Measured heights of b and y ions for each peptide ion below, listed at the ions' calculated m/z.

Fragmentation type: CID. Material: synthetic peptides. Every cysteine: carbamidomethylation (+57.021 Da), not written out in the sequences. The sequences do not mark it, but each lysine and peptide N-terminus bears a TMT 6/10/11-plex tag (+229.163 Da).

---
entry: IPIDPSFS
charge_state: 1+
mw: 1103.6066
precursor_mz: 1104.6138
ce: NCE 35
MZ: [343.254, 437.203, 552.230, 553.391, 668.418, 762.367, 852.503, 999.571]
I: [8, 5, 3, 3, 100, 27, 2, 10]
ion: ["b1+", "y4+", "y5+", "b3+", "b4+", "y7+", "b6+", "b7+"]

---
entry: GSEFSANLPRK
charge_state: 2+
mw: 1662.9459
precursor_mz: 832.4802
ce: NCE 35
MZ: [374.224, 376.276, 503.266, 581.351, 629.430, 644.846, 645.872, 650.335, 689.388, 737.367, 742.514, 808.404, 856.557, 922.447, 927.594, 1014.626, 1035.531, 1161.694, 1288.685, 1290.737, 1377.769]
I: [18, 91, 82, 73, 73, 45, 18, 45, 9, 45, 45, 55, 36, 100, 36, 64, 100, 100, 55, 18, 18]
ion: ["b2+", "y1+", "b3+", "y8++", "y3+", "b10++", "y9++", "b4+", "y10++", "b5+", "y4+", "b6+", "y5+", "b7+", "y6+", "y7+", "b8+", "y8+", "b10+", "y9+", "y10+"]

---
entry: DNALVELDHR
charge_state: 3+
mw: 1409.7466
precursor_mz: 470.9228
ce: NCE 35
MZ: [156.593, 175.119, 270.648, 312.178, 335.169, 345.197, 384.704, 427.205, 441.246, 459.240, 530.277, 533.786, 540.289, 618.825, 643.361, 669.331, 742.430, 768.400, 871.472, 881.484, 1099.583]
I: [5, 4, 8, 46, 10, 5, 36, 27, 5, 10, 96, 5, 40, 7, 100, 78, 24, 43, 13, 1, 3]
ion: ["y2++", "y1+", "y4++", "y2+", "y5++", "b1+", "y6++", "y3+", "y7++", "b2+", "b3+", "y9++", "y4+", "b9++", "b4+", "y5+", "b5+", "y6+", "b6+", "y7+", "b8+"]

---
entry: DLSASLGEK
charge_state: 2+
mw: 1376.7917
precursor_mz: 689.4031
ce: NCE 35
MZ: [345.197, 376.276, 381.732, 417.250, 458.281, 460.766, 505.318, 517.308, 545.313, 562.340, 616.350, 703.382, 762.456, 816.466, 833.493, 873.488, 920.525, 1002.531, 1033.609]
I: [100, 91, 4, 4, 30, 20, 17, 15, 52, 72, 59, 35, 56, 28, 37, 24, 67, 39, 76]
ion: ["b1+", "y1+", "y5++", "y6++", "b2+", "y7++", "y2+", "y8++", "b3+", "y3+", "b4+", "b5+", "y5+", "b6+", "y6+", "b7+", "y7+", "b8+", "y8+"]

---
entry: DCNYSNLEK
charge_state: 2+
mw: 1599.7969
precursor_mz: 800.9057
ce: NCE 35
MZ: [345.197, 376.276, 505.318, 618.402, 619.271, 732.445, 782.334, 819.477, 869.366, 982.541, 983.409, 1096.493, 1225.536, 1256.614]
I: [48, 96, 60, 31, 45, 37, 58, 63, 30, 34, 59, 69, 100, 64]
ion: ["b1+", "y1+", "y2+", "y3+", "b3+", "y4+", "b4+", "y5+", "b5+", "y6+", "b6+", "b7+", "b8+", "y8+"]

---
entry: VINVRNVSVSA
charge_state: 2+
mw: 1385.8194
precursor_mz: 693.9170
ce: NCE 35
MZ: [329.239, 406.271, 442.323, 462.256, 463.293, 512.827, 529.801, 556.366, 576.299, 605.877, 649.393, 655.434, 732.400, 811.535, 831.468, 925.578, 945.511, 1024.646, 1058.595, 1111.678, 1210.747]
I: [25, 16, 15, 1, 21, 16, 1, 76, 5, 85, 100, 21, 9, 7, 9, 3, 25, 7, 57, 9, 7]
ion: ["b1+", "b5++", "b2+", "y5+", "b6++", "b7++", "y10++", "b3+", "y6+", "b9++", "b10++", "b4+", "y7+", "b5+", "y8+", "b6+", "y9+", "b7+", "y10+", "b8+", "b9+"]

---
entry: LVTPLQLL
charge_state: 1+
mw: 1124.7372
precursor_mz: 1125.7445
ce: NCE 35
MZ: [343.254, 442.323, 543.370, 583.381, 640.423, 684.429, 753.507, 783.497, 881.566, 994.650]
I: [20, 40, 100, 12, 2, 12, 30, 6, 60, 48]
ion: ["b1+", "b2+", "b3+", "y5+", "b4+", "y6+", "b5+", "y7+", "b6+", "b7+"]

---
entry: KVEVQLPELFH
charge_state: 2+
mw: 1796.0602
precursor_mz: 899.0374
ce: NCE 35
MZ: [303.145, 416.229, 442.237, 521.837, 556.293, 578.379, 587.428, 605.827, 626.905, 642.325, 686.497, 691.426, 747.968, 755.409, 815.539, 821.503, 883.467, 914.608, 982.536, 1042.666, 1111.578, 1155.750, 1210.647, 1252.803, 1381.846, 1494.930, 1641.998]
I: [7, 6, 1, 21, 2, 57, 10, 2, 4, 39, 6, 87, 100, 8, 18, 92, 3, 12, 7, 31, 6, 85, 4, 2, 12, 20, 25]
ion: ["y2+", "y3+", "y7++", "b5++", "y9++", "b6++", "b1+", "y10++", "b7++", "y5+", "b2+", "b8++", "b9++", "y6+", "b3+", "b10++", "y7+", "b4+", "y8+", "b5+", "y9+", "b6+", "y10+", "b7+", "b8+", "b9+", "b10+"]

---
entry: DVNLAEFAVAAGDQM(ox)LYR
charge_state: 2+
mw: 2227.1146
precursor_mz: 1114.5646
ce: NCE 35
MZ: [338.182, 345.197, 444.266, 451.266, 558.308, 598.302, 671.393, 726.360, 742.430, 743.853, 835.914, 841.387, 871.472, 898.409, 969.446, 1018.541, 1040.483, 1089.578, 1139.551, 1188.646, 1210.589, 1259.683, 1330.720, 1357.657, 1387.742, 1486.699, 1502.769, 1557.737, 1630.827, 1670.821, 1777.863, 1784.864, 1883.932, 1890.947]
I: [1, 18, 16, 4, 39, 3, 46, 59, 46, 12, 5, 5, 74, 29, 30, 56, 70, 63, 22, 79, 27, 51, 38, 34, 7, 25, 100, 26, 5, 12, 2, 11, 10, 2]
ion: ["y2+", "b1+", "b2+", "y3+", "b3+", "y4+", "b4+", "y5+", "b5+", "y13++", "y15++", "y6+", "b6+", "y7+", "y8+", "b7+", "y9+", "b8+", "y10+", "b9+", "y11+", "b10+", "b11+", "y12+", "b12+", "y13+", "b13+", "y14+", "b14+", "y15+", "b15+", "y16+", "y17+", "b16+"]

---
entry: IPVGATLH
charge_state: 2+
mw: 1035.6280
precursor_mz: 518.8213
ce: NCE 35
MZ: [156.077, 269.161, 343.254, 370.208, 440.307, 441.246, 498.267, 539.375, 596.397, 597.336, 667.434, 694.388, 768.482, 881.566]
I: [24, 9, 25, 6, 2, 3, 10, 10, 5, 3, 14, 29, 36, 100]
ion: ["y1+", "y2+", "b1+", "y3+", "b2+", "y4+", "y5+", "b3+", "b4+", "y6+", "b5+", "y7+", "b6+", "b7+"]

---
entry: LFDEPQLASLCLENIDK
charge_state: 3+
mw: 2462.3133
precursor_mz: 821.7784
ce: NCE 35
MZ: [343.254, 376.276, 480.782, 490.323, 491.303, 560.797, 604.387, 605.350, 617.339, 660.855, 718.430, 734.392, 752.916, 831.445, 847.472, 959.504, 960.556, 987.506, 1072.588, 1120.587, 1143.625, 1230.657, 1320.703, 1343.741, 1503.771]
I: [2, 17, 2, 3, 44, 2, 10, 4, 3, 4, 13, 6, 3, 2, 8, 5, 6, 100, 4, 7, 10, 3, 1, 6, 1]
ion: ["b1+", "y1+", "y6++", "b2+", "y2+", "y7++", "y3+", "b3+", "y8++", "y9++", "y4+", "b4+", "y11++", "b5+", "y5+", "b6+", "y6+", "y15++", "b7+", "y7+", "b8+", "b9+", "y9+", "b10+", "b11+"]

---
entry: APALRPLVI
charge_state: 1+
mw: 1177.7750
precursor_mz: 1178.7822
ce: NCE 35
MZ: [398.260, 441.307, 469.297, 582.381, 710.492, 738.482, 781.529, 835.535, 878.582, 948.619, 1047.688]
I: [1, 6, 18, 23, 14, 62, 1, 2, 22, 23, 100]
ion: ["b2+", "y4+", "b3+", "b4+", "y6+", "b5+", "y7+", "b6+", "y8+", "b7+", "b8+"]

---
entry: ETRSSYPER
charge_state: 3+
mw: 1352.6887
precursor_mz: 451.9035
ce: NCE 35
MZ: [175.119, 201.111, 282.642, 304.162, 308.684, 352.200, 359.213, 369.674, 395.716, 401.214, 460.260, 477.248, 498.249, 525.775, 564.278, 590.296, 651.310, 738.342, 953.489]
I: [27, 2, 1, 2, 10, 4, 33, 3, 6, 20, 3, 21, 58, 8, 5, 100, 5, 8, 1]
ion: ["y1+", "y3++", "y4++", "y2+", "b3++", "b4++", "b1+", "y6++", "b5++", "y3+", "b2+", "b6++", "y8++", "b7++", "y4+", "b8++", "y5+", "y6+", "b6+"]